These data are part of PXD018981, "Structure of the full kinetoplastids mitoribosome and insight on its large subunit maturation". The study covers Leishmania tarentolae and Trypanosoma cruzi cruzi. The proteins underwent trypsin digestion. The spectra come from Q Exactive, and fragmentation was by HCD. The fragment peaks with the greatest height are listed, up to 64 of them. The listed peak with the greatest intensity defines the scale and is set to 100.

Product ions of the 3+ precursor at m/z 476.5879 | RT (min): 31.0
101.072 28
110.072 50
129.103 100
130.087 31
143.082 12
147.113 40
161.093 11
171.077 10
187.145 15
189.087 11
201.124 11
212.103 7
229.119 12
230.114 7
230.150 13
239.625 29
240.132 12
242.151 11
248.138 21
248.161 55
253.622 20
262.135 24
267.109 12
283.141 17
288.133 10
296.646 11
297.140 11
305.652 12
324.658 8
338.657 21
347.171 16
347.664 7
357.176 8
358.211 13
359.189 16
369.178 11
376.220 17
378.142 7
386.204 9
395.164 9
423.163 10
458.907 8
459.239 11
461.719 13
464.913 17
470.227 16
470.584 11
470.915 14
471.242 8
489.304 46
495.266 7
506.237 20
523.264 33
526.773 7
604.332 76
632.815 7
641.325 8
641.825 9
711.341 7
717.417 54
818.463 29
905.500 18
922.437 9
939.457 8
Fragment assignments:
* 147.113 = y1
* 248.161 = y2
* 376.220 = y3
* 489.304 = y4
* 604.332 = y5
* 717.417 = y6
* 818.463 = y7
* 905.500 = y8
* 386.204 = b3
* 523.264 = b4
* 262.135 = b4++
* 305.652 = b5++
* 711.341 = b6
* 939.457 = b8
* 470.227 = b8++
* 526.773 = b9++
* 641.325 = b11++
* 129.103 = y1-H2O
* 130.087 = y1-NH3
* 230.150 = y2-H2O
* 359.189 = y3-NH3
* 641.825 = y11-NH3++
* 240.132 = b2-NH3
* 369.178 = b3-NH3
* 506.237 = b4-NH3
* 253.622 = b4-NH3++
* 296.646 = b5-H2O++
* 297.140 = b5-NH3++
* 347.171 = b6-H2O++
* 347.664 = b6-NH3++
* 922.437 = b8-NH3
* 461.719 = b8-NH3++
* 632.815 = b11-NH3++
* 358.211 = a3
* 495.266 = a4
* 470.584 = prec-H2O+++
* 470.915 = prec-NH3+++
* 161.093 = int(ST-CO)
* 171.077 = int(ST-H2O)
* 189.087 = int(ST)
* 201.124 = int(LD-CO)
* 212.103 = int(QT-H2O)
* 229.119 = int(LD)
* 230.114 = int(QT)
* 242.151 = int(LQ)
* 267.109 = int(EH)
* 357.176 = int(DLQ)
* 101.072 = immonium Q
* 110.072 = immonium H
Interpretation: KQEHSTLDLQTK (99%)
PTMs: none | Elemental formula: C60H102N18O22 | Bonds covered: 9 of 11 | Observed mass: 1426.742 Da